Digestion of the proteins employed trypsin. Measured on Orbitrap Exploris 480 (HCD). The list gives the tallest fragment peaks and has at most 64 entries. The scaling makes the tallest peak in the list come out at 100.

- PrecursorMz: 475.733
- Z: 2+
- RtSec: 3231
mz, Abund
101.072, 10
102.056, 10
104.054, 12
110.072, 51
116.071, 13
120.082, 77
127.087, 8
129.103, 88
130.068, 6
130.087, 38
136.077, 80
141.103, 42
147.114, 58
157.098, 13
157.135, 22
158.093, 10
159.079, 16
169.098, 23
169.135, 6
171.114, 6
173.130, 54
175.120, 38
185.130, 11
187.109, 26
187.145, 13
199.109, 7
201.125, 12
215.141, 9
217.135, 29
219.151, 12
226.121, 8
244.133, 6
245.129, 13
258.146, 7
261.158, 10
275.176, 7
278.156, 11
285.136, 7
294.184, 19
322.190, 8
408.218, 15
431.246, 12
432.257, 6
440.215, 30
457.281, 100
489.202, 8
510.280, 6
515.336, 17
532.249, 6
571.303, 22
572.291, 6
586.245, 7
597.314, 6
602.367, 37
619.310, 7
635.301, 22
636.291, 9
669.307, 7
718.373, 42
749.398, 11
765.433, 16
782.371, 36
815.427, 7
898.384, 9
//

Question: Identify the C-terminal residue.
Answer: Lysine (K)

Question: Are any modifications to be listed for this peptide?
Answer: Yes, it bears oxidation on M5.

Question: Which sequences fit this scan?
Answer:
* APFGM[+15.9949]HFK (confidence 0.99)

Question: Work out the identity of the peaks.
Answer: [(129.103, "y1-H2O"), (120.082, "immonium F"), (147.114, "y1"), (110.072, "immonium H"), (718.373, "y6-CH4SO"), (141.103, "a2"), (130.087, "y1-NH3"), (782.371, "y6"), (440.215, "y7²⁺"), (169.098, "b2"), (571.303, "y5-CH4SO"), (635.301, "y5"), (294.184, "y2"), (408.218, "y7-CH4SO²⁺"), (104.054, "immonium M"), (431.246, "y3"), (586.245, "PFGM[+15.9949]H internal"), (815.427, "y7-CH4SO")]

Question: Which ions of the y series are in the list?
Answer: y1, y2, y3, y5, y6 and y7.

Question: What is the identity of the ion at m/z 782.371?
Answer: The peak at m/z 782.371 comes from y6, that is, the last 6 residues (FGMHFK), charge 1+.

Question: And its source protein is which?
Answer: Vitellogenin (VG, Q27309), residues 1276 to 1283 (shared; other genes: 1).